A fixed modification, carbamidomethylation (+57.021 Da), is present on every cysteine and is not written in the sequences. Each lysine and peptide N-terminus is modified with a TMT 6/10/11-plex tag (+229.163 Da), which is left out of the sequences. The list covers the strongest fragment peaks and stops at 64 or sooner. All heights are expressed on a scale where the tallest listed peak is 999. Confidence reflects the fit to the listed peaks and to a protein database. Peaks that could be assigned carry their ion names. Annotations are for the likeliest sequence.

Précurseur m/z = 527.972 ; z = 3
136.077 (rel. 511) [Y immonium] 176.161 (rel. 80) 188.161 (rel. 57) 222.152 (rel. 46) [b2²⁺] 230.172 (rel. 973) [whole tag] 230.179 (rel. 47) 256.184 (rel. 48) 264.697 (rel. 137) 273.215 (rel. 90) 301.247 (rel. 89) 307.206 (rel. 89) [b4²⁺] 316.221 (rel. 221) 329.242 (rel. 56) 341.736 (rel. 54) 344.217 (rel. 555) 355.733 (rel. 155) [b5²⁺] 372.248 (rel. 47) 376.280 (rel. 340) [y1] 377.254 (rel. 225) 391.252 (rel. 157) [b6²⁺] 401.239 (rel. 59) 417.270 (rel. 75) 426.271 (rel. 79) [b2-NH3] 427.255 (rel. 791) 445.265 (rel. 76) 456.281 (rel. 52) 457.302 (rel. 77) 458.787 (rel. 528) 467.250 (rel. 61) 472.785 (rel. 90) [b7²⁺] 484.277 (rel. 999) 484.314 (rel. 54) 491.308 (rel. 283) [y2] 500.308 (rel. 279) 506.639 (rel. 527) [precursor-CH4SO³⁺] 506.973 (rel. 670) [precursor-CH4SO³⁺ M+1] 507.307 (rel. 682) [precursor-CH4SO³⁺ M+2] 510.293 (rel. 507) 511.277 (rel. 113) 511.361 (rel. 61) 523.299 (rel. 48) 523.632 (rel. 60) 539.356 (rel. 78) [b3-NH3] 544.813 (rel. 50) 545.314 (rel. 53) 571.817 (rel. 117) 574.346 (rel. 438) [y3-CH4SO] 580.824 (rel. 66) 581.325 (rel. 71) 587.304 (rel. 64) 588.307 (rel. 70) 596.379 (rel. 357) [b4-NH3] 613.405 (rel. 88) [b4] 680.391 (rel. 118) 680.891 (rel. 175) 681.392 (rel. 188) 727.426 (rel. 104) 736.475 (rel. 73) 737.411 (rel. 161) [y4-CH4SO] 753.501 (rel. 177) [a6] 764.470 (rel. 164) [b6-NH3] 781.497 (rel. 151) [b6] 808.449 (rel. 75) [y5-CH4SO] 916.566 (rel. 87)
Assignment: RGIGPAYM[Oxidation]DK
Probability correct: 99%
Other contenders: none close
Modifications: oxidation on M8
Calculated mass: 1580.8750 Da
Bonds covered: 7 of 9
Taxon: Desulfitobacterium hafniense

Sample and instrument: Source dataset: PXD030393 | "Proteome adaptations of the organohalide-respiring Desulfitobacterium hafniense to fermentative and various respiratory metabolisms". The biological source of the sample is Desulfitobacterium hafniense DCB-2. Sample conditions: strain: DCB-2; material: cells; extract: OFF-Gel peptide fraction; fraction: 12. The digesting enzyme was trypsin. Acquisition details: instrument Orbitrap Fusion Lumos, fragmentation HCD.